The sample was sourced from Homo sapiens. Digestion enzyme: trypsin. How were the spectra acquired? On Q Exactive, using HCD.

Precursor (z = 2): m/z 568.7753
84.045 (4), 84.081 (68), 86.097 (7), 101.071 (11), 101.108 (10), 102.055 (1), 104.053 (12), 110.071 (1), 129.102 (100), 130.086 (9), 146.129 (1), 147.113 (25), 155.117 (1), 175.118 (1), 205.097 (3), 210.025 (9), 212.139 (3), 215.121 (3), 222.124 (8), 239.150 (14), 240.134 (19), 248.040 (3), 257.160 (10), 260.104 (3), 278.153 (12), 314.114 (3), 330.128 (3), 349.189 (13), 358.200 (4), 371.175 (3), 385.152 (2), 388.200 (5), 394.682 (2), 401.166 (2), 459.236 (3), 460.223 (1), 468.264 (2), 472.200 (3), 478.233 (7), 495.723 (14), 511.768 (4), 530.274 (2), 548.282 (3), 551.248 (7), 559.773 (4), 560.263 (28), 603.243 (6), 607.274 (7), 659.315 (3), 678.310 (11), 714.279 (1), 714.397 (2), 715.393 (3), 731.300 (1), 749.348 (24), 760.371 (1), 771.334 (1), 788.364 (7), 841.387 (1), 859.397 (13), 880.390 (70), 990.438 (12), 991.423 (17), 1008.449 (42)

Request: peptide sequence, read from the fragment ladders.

Precursor at m/z 568.7753 and 2+, hence neutral mass 1135.536 Da.

y series, read from the C-terminus, beginning at water plus a proton (19.018):
y1 147.113: +128.095 = K
y2 278.153: +131.040 = M
y3 349.189: +71.036 = A
y4 478.233: +129.044 = E
y5 607.274: +129.041 = E
y6 678.310: +71.036 = A
y7 749.348: +71.038 = A
y8 880.390: +131.042 = M
y9 1008.449: +128.059 = Q
Last y ion to whole peptide (MH+): 128.09 = K

b ladder (N-terminus first), start = proton (1.007):
b2 257.160: +256.153 = a mass that would fit K + Q
b3 388.200: +131.040 = M
b4 459.236: +71.036 = A
b5 530.274: +71.038 = A
b6 659.315: +129.041 = E
b7 788.364: +129.049 = E
b8 859.397: +71.033 = A
b9 990.438: +131.041 = M
Subtract the last b ion from the whole peptide (MH+, less water): 128.09 = K

KQMAAEEAMK matches; calculated mass 1135.537 Da.

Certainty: confident, 99%
Peak labels: {"147.113": "y1", "278.153": "y2", "349.189": "y3", "478.233": "y4", "607.274": "y5", "678.310": "y6", "749.348": "y7", "880.390": "y8", "1008.449": "y9", "257.160": "b2", "388.200": "b3", "459.236": "b4", "530.274": "b5", "659.315": "b6", "788.364": "b7", "394.682": "b7++", "859.397": "b8", "990.438": "b9", "495.723": "b9++", "129.102": "y1-H2O", "130.086": "y1-NH3", "460.223": "y4-H2O", "991.423": "y9-NH3", "239.150": "b2-H2O", "240.134": "b2-NH3", "371.175": "b3-NH3", "771.334": "b7-NH3", "841.387": "b8-H2O", "101.108": "a1", "559.773": "precursor-H2O++", "560.263": "precursor-NH3++", "260.104": "int. QM", "330.128": "int. AEE", "401.166": "int. AAEE", "84.045": "imm. E-H2O", "84.081": "imm. K-NH3", "101.071": "imm. Q", "102.055": "imm. E", "104.053": "imm. M"}